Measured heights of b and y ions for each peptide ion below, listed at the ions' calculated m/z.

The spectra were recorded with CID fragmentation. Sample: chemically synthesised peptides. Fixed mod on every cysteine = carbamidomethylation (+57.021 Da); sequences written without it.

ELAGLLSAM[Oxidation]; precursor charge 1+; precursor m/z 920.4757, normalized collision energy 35
#1 314.171,2 = b3
#2 324.122,12 = y3
#3 371.193,4 = b4
#4 437.206,37 = y4
#5 484.277,24 = b5
#6 550.291,7 = y5
#7 597.361,75 = b6
#8 607.312,39 = y6
#9 678.349,40 = y7
#10 684.393,39 = b7
#11 755.430,100 = b8
#12 791.433,2 = y8

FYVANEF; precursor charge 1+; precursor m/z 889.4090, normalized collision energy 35
#1 311.139,8 = b2
#2 409.172,10 = y3
#3 410.207,9 = b3
#4 480.209,21 = y4
#5 481.245,10 = b4
#6 579.277,31 = y5
#7 595.287,22 = b5
#8 724.330,100 = b6

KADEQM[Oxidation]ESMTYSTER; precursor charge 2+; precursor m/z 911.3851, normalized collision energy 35
#1 304.162,5 = y2
#2 315.166,11 = b3
#3 405.209,8 = y3
#4 444.209,10 = b4
#5 468.192,2 = b8(2+)
#6 492.241,35 = y4
#7 533.713,3 = b9(2+)
#8 572.267,5 = b5
#9 625.755,18 = y10(2+)
#10 655.305,42 = y5
#11 709.284,3 = b12(2+)
#12 719.303,6 = b6
#13 754.306,3 = y12(2+)
#14 756.352,44 = y6
#15 759.808,2 = b13(2+)
#16 811.819,5 = y13(2+)
#17 824.329,5 = b14(2+)
#18 847.338,100 = y14(2+)
#19 848.345,32 = b7
#20 887.393,27 = y7
#21 935.378,3 = b8
#22 974.425,58 = y8
#23 1066.418,16 = b9
#24 1103.467,45 = y9
#25 1167.466,10 = b10
#26 1250.503,27 = y10
#27 1330.529,11 = b11
#28 1378.561,32 = y11
#29 1417.561,6 = b12
#30 1507.604,29 = y12
#31 1518.609,3 = b13
#32 1622.631,15 = y13
#33 1647.651,15 = b14
#34 1693.668,10 = y14

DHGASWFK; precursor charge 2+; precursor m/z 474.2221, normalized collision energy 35
#1 147.113,4 = y1
#2 253.093,64 = b2
#3 294.181,5 = y2
#4 310.115,5 = b3
#5 381.152,5 = b4
#6 416.709,57 = y7(2+)
#7 468.184,2 = b5
#8 480.261,1 = y3
#9 567.293,6 = y4
#10 638.330,9 = y5
#11 654.263,5 = b6
#12 695.351,100 = y6
#13 801.331,14 = b7

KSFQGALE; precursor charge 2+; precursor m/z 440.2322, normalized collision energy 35
#1 148.060,35 = y1
#2 216.134,3 = b2
#3 261.145,38 = y2
#4 310.164,3 = b6(2+)
#5 332.182,2 = y3
#6 363.203,4 = b3
#7 366.706,9 = b7(2+)
#8 389.203,22 = y4
#9 491.261,23 = b4
#10 517.262,6 = y5
#11 548.283,2 = b5
#12 619.320,49 = b6
#13 664.330,4 = y6
#14 732.404,100 = b7